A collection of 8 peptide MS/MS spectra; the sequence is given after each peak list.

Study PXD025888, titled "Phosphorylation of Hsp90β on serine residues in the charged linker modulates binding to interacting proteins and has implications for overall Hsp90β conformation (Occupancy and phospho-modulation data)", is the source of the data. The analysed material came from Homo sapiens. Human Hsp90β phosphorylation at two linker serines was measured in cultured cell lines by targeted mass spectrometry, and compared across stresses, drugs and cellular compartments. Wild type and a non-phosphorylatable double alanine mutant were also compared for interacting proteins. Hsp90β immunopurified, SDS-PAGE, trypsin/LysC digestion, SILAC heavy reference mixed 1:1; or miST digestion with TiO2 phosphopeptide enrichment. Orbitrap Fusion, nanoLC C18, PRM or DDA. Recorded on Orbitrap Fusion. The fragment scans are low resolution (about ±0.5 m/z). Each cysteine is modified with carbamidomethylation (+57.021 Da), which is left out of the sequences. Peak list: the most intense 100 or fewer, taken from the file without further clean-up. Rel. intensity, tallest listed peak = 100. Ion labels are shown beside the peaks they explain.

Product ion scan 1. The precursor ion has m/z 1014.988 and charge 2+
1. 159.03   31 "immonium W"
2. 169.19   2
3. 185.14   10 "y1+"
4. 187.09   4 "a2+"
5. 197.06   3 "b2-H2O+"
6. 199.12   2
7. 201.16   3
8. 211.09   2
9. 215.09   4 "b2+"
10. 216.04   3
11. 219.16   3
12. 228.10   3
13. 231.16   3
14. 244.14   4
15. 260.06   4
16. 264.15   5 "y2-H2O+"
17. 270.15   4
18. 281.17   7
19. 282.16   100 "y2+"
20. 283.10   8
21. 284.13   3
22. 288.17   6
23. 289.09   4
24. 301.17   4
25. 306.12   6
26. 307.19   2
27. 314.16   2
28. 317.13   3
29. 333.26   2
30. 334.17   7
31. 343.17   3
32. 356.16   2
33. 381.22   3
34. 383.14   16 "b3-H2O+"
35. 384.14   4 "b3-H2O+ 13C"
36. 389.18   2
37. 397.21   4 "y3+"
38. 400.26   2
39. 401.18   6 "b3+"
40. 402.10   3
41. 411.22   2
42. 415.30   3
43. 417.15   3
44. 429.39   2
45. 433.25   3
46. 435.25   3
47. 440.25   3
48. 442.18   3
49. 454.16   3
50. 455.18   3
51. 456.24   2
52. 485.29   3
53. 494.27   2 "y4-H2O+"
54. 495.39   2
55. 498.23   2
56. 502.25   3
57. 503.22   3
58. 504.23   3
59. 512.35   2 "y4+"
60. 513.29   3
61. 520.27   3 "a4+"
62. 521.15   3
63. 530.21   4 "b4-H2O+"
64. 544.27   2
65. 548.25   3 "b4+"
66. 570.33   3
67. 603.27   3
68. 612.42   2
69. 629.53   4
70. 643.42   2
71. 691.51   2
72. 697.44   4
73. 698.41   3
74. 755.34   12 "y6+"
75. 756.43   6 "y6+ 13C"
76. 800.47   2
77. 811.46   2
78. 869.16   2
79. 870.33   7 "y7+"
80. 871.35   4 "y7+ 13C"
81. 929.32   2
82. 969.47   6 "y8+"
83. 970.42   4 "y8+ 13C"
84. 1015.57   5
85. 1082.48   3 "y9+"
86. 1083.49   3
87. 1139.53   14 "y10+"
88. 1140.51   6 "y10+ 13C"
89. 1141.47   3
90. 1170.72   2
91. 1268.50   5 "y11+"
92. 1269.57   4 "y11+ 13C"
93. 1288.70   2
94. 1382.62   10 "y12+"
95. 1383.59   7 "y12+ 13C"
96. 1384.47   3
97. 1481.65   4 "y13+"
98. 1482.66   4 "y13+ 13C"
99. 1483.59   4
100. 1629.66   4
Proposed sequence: LTWFVNEGLVDGWDDPR[Label:13C(6)15N(4)]
Probability: 99%
Runners-up: -

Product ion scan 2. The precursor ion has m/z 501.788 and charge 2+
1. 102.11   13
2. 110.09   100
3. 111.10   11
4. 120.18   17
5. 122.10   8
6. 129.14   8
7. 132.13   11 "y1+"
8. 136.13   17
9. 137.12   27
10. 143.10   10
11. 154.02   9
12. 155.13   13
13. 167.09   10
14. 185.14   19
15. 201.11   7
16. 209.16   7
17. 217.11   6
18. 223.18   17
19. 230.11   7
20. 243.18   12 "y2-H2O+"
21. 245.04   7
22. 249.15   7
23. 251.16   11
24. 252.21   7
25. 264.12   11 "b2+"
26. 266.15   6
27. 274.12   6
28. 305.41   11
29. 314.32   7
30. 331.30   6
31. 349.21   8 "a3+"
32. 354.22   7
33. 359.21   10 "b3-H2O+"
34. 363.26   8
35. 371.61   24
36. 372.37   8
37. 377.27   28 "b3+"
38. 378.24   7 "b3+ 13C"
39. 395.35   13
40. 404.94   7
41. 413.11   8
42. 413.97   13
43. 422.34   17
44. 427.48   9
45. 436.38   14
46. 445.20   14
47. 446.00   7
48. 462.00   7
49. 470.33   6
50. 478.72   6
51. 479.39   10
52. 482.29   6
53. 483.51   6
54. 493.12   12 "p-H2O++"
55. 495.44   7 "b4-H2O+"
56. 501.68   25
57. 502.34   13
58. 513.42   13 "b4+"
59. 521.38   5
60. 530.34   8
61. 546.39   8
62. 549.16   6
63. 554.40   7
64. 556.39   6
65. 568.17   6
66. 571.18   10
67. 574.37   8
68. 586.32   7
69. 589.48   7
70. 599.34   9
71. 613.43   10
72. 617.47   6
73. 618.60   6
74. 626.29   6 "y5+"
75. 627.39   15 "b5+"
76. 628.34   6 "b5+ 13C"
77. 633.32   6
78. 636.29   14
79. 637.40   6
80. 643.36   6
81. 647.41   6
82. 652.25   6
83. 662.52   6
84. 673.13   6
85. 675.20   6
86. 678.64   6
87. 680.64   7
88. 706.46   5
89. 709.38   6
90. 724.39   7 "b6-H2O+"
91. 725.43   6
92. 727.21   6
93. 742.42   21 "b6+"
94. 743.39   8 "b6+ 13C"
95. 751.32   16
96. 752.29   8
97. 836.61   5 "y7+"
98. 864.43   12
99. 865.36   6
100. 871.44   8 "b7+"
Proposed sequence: R[Label:13C(6)15N(4)]PLK[Label:13C(6)15N(2)]NDEL
Probability: 99%
Runners-up: -

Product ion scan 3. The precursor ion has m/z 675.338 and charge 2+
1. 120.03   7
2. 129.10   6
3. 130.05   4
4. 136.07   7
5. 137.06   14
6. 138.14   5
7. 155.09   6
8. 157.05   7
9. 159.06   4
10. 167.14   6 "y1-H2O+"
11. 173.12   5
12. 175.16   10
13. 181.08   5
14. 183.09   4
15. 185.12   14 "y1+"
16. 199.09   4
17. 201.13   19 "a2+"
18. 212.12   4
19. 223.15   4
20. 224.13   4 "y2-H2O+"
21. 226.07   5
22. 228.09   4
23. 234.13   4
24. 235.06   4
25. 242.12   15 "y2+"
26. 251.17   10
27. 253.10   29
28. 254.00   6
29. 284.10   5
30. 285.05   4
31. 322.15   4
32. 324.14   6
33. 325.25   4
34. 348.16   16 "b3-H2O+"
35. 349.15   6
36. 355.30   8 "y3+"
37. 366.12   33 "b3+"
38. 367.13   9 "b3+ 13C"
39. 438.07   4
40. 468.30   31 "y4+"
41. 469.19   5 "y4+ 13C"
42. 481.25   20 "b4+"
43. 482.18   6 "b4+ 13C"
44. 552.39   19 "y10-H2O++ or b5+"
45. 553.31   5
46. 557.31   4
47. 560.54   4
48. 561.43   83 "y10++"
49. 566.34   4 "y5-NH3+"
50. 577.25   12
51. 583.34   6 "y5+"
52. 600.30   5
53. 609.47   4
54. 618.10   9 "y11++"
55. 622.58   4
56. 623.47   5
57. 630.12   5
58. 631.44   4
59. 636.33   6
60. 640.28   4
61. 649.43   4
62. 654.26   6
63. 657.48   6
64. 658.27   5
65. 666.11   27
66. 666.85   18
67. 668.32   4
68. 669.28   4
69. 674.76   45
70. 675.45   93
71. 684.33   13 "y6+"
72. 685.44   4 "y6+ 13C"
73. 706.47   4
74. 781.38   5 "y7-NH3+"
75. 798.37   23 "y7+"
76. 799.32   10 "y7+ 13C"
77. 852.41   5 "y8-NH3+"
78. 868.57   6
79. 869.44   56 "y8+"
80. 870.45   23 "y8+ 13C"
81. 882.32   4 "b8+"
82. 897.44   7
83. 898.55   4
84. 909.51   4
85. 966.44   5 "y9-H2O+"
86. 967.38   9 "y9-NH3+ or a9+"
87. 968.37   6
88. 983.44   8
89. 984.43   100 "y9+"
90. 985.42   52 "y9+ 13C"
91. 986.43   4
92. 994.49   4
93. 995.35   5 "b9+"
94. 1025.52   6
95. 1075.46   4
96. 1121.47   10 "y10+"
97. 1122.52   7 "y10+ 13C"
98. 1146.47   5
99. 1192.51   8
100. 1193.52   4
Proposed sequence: DLHDANTDLIGR[Label:13C(6)15N(4)]
Probability: 99%
Runners-up: -

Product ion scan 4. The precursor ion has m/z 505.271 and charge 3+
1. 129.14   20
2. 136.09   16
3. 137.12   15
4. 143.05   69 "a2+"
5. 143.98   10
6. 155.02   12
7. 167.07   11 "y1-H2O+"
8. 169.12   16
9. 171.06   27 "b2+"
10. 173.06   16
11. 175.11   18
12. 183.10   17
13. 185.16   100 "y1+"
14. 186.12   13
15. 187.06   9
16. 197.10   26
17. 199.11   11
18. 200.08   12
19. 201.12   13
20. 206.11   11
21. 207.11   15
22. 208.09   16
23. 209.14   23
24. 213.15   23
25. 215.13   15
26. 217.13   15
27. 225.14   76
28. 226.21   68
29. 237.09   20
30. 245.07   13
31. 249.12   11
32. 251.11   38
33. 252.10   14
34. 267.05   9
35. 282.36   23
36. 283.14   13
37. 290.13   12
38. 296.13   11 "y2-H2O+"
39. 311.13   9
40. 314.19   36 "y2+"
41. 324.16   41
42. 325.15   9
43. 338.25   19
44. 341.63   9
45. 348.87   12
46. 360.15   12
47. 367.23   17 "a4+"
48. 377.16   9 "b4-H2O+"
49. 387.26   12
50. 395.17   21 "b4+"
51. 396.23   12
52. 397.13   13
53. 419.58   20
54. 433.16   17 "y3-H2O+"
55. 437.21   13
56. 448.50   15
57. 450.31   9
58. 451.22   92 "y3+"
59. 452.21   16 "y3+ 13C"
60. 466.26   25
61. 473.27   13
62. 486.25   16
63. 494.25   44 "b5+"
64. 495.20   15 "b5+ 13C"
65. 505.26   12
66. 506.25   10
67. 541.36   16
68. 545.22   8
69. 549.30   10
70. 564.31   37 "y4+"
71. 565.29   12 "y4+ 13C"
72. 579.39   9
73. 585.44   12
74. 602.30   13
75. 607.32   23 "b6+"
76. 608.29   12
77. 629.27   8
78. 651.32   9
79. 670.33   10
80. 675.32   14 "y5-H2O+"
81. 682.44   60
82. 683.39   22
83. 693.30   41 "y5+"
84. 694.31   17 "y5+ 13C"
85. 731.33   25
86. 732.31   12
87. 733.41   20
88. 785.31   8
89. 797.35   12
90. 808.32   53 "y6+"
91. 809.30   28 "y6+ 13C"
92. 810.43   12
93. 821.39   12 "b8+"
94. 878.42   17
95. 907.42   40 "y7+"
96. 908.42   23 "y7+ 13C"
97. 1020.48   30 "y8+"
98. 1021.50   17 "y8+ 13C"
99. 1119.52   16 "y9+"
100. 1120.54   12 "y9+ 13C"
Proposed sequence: GISHVIVDEIHER[Label:13C(6)15N(4)]
Probability: 99%
Runners-up: -

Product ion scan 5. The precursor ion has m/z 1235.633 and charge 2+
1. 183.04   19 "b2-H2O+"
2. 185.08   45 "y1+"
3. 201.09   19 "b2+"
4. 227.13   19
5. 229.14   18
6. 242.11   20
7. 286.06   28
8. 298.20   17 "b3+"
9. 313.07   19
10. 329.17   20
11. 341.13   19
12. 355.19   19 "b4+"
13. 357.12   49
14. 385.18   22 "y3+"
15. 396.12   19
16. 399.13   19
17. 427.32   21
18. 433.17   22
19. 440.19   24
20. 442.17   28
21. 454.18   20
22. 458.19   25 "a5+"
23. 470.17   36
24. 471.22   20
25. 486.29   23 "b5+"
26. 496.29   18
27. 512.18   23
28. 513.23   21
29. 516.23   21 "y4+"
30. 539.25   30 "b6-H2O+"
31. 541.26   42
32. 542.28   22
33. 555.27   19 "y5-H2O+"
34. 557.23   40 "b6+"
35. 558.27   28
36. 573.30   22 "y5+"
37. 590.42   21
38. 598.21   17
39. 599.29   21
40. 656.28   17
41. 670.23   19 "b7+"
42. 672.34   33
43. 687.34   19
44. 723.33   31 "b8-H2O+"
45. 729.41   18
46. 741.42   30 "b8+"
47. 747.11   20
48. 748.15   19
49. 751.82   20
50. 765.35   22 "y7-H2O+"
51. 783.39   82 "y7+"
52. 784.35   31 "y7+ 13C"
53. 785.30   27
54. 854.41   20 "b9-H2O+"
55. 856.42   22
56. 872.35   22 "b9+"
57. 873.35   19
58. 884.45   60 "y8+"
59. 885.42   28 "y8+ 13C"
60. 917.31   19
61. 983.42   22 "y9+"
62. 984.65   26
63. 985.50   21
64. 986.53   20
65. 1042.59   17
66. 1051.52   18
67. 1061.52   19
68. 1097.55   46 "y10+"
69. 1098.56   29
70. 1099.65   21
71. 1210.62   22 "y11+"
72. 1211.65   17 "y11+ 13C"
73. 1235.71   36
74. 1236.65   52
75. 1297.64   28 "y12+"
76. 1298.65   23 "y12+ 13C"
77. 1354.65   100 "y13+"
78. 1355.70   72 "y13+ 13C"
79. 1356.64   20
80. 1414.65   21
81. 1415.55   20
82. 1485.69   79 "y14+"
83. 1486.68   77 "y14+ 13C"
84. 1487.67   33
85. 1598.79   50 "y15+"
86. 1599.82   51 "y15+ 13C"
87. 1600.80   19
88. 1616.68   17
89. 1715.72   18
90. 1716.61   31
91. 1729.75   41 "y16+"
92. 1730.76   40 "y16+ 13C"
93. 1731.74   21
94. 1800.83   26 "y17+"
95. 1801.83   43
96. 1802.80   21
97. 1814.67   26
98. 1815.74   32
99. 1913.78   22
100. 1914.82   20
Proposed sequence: EAPGMALAMLMGSLNVTPLGMLSR[Label:13C(6)15N(4)]
Probability: 99%
Runners-up: -

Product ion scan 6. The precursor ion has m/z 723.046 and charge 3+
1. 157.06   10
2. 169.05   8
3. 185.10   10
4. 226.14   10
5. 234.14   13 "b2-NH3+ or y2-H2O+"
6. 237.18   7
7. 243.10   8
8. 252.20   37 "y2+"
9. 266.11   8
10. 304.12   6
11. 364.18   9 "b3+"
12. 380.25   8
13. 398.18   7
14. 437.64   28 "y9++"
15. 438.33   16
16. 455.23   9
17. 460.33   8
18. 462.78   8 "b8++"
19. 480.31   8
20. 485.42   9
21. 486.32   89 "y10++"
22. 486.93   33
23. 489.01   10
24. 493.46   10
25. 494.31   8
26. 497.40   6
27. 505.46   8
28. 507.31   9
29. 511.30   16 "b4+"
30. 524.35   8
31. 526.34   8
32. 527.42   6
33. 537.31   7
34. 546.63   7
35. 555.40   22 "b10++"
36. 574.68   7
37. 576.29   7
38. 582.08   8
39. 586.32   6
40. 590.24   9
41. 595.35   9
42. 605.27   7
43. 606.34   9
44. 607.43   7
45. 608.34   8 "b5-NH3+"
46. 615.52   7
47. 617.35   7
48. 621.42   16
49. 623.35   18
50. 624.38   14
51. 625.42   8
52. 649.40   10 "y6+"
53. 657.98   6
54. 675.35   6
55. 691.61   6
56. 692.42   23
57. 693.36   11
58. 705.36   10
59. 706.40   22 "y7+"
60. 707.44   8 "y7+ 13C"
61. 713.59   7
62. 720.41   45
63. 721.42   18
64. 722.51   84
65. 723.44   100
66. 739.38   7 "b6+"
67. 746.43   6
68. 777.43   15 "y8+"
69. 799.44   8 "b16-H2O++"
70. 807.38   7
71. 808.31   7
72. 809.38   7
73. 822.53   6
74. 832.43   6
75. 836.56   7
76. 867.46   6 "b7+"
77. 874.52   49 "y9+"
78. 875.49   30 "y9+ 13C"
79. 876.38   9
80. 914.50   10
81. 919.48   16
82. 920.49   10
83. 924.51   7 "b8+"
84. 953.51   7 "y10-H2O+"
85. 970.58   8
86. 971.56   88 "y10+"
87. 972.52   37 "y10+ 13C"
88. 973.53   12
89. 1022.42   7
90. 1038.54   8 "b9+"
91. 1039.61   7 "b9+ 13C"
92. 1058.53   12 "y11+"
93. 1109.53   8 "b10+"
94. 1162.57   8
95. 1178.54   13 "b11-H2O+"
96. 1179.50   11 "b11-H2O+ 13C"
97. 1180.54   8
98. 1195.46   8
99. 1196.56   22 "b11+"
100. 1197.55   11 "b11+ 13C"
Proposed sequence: K[Label:13C(6)15N(2)]NLFNNQGNASPPAGPSNVPK[Label:13C(6)15N(2)]
Probability: 98%
Runners-up: -

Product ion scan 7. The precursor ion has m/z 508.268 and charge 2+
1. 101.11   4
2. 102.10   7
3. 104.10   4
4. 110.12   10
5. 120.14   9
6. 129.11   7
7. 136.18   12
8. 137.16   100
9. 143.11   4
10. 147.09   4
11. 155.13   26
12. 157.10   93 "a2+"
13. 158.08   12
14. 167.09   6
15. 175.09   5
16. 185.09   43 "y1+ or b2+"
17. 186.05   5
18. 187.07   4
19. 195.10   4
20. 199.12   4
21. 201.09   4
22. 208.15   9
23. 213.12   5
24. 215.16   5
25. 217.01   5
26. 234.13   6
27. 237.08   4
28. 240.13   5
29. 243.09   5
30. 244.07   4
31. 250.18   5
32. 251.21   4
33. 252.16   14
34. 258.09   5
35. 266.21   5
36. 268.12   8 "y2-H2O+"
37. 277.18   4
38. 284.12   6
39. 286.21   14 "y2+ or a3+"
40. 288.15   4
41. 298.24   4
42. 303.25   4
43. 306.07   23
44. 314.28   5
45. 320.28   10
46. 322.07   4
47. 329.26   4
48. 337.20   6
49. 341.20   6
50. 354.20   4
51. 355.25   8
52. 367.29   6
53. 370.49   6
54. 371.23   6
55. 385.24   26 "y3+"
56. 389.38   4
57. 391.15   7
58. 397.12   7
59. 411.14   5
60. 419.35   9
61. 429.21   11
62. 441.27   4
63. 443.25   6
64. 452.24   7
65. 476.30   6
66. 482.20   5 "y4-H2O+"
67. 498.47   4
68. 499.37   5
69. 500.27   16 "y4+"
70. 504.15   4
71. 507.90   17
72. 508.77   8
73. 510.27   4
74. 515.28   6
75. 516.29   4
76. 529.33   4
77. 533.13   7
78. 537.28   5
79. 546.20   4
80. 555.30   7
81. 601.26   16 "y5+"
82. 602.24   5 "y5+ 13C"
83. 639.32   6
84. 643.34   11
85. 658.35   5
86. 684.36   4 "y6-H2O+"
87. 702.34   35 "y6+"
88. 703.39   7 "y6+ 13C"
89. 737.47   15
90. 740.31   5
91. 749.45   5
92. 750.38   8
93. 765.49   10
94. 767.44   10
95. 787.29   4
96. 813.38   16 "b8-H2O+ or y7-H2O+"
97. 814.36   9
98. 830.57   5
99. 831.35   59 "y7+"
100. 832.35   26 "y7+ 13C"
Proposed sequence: AIETTDVTR[Label:13C(6)15N(4)]
Probability: 99%
Runners-up: -

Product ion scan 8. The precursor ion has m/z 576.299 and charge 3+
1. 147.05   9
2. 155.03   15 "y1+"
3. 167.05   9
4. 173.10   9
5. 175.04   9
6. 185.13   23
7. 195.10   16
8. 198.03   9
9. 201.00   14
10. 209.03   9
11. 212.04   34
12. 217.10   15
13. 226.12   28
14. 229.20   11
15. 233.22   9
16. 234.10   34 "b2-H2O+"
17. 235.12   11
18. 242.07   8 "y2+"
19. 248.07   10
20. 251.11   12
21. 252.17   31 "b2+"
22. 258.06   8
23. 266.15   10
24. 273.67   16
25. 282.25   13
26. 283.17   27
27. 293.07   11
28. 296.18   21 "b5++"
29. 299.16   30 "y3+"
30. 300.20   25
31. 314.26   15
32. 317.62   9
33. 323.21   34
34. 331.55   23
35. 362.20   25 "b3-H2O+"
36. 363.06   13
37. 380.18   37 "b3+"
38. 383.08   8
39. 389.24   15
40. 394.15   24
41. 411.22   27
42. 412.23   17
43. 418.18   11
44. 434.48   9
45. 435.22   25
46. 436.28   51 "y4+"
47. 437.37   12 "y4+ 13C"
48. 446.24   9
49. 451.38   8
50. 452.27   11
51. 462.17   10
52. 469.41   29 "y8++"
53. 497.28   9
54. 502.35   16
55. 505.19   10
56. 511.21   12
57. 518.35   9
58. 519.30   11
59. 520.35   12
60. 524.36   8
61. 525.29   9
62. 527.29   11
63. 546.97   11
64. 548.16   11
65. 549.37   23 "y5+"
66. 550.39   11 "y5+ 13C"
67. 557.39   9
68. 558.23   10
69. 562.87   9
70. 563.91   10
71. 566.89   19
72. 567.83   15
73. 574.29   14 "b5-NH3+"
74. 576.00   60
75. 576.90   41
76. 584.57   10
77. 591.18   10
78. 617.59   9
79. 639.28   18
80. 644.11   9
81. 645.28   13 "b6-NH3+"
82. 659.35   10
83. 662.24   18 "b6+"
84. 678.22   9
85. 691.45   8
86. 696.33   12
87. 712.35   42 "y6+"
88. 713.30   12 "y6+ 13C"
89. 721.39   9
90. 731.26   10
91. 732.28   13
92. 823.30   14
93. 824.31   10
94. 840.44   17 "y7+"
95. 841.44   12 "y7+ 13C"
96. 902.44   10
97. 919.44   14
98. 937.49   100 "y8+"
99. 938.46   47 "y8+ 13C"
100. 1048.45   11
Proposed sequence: DK[Label:13C(6)15N(2)]QPNAQPQYLHGSK[Label:13C(6)15N(2)]
Probability: 99%
Runners-up: -